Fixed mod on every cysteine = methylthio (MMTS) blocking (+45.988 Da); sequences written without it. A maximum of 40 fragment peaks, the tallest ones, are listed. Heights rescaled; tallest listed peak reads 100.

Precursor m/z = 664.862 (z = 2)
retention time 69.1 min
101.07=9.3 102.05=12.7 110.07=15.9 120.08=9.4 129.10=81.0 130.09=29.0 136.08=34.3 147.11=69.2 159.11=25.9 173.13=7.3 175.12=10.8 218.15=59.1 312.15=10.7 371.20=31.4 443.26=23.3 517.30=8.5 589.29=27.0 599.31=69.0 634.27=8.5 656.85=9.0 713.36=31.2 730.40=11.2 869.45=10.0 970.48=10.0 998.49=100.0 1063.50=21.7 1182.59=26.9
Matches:
1. RVDLN(deam)NVGEIAK | almost certain, 98%
PTMs: deamidation on N5; Formula: C56H97N17O20; Calculated monoisotopic mass: 1327.7096 Da; Cleavages seen: 8 of 11; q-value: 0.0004; Protein: Cytosolic neutral trehalase (NTH1, P32356); Location: 200-211; Neutral mass: 1327.709 Da; Order not shown by the fragments: R1-D3, L4-N5
Annotation: 147.11: y1 | 218.15: y2 | 517.30: y5 | 730.40: y7 | 371.20: b3 | 599.31: b5 | 713.36: b6 | 869.45: b8 | 998.49: b9 | 129.10: y1-H2O | 130.09: y1-NH3 | 102.05: imm. E

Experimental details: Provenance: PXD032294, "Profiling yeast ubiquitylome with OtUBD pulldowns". Source species: Saccharomyces cerevisiae. The sample: material: whole cell lysate, affinity pulldown eluate; medium: YPD; time: mid-exponential phase. Protein cleavage by trypsin. Data acquired on Q Exactive.